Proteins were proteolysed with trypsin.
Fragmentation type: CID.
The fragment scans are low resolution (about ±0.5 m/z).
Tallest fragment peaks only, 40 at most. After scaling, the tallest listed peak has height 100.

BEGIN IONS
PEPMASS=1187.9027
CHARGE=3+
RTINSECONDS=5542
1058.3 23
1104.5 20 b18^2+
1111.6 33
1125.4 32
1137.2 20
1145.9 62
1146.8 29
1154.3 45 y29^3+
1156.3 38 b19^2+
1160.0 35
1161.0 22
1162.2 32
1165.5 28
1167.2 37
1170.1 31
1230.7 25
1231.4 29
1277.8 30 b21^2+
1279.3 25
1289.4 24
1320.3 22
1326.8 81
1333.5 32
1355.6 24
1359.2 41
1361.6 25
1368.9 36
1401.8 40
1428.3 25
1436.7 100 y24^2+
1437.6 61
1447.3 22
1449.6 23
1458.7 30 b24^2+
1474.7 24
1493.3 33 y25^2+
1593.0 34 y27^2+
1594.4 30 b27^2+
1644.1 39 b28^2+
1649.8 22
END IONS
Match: TYLQALPYFDRLDYVSMMCNEQAYSIAVEK
Confidence: 0.40
Close rivals: TYLQALPYFDRLDYVSMMCNEQAYSLAVEK (prob. 0.20)
These differ only by I and L, which have the same mass.
Measured neutral mass: 3560.686 Da